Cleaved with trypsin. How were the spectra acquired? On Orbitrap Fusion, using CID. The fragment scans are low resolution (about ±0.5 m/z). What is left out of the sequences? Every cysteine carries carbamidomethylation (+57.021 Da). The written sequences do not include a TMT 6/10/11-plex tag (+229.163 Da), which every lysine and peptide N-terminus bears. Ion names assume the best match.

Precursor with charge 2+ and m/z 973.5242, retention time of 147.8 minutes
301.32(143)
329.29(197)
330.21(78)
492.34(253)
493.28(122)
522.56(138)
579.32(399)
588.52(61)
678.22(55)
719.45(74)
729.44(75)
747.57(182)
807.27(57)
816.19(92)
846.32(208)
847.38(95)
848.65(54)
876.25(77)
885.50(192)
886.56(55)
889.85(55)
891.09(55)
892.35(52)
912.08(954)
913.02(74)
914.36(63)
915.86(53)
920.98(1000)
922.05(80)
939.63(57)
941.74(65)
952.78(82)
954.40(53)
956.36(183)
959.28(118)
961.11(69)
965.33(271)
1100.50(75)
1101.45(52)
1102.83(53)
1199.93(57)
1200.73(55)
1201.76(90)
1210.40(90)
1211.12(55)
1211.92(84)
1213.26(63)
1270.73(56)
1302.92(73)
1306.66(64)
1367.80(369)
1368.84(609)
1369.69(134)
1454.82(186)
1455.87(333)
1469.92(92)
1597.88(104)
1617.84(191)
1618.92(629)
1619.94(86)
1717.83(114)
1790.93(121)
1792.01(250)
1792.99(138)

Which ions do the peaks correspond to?
885.50 y7; 1100.50 y9; 1270.73 y11; 1367.80 y12; 1454.82 y13; 1617.84 y14; 329.29 b1; 492.34 b2; 579.32 b3; 747.57 b5; 954.40 y8-H2O; 729.44 b5-H2O; 301.32 a1; 719.45 a5; 965.33 precursor-NH3^2; 886.56 y7+i; 1101.45 y9+i

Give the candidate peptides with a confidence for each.
VYSPAVQSMLYGVFR
How sure: firm, 99%
Not ruled out: -

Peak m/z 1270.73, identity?
The signal at m/z 1270.73 corresponds to y11, namely the last 11 residues (AVQSMLYGVFR), charge 1+.